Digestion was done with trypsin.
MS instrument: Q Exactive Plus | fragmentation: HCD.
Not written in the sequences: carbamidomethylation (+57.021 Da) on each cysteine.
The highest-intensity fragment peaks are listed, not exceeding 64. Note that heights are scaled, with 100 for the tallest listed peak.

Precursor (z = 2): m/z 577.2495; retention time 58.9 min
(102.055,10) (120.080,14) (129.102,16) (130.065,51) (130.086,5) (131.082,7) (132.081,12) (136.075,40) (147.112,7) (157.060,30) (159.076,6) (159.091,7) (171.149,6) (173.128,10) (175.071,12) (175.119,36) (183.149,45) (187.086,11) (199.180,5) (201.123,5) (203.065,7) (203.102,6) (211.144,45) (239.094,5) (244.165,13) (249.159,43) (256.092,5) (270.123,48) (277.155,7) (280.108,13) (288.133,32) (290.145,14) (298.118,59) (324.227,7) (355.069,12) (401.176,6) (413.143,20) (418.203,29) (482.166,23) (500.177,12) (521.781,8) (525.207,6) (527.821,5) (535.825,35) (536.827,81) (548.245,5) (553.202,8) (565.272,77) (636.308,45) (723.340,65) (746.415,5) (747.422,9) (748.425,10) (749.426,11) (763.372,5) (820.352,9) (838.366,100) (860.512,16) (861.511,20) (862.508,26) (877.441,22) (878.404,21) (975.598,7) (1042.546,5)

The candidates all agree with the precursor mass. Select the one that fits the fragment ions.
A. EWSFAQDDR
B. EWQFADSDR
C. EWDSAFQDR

Choice C, EWDSAFQDR. Series b and y, matched ions: 3 for A, 3 for B and 7 for C.

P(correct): 99%
Peak labels:
838.366,y7
565.272,y4
723.340,y6
298.118,b2-H2O
636.308,y5
175.119,y1
288.133,a2
418.203,y3
413.143,b3-H2O
120.080,immonium F
290.145,y2
175.071,internal-DS-CO
500.177,b4-H2O
102.055,a1
820.352,y7-H2O
203.065,internal-DS
131.082,internal-SA-CO
159.091,immonium W
401.176,y3-NH3
159.076,internal-SA
548.245,y4-NH3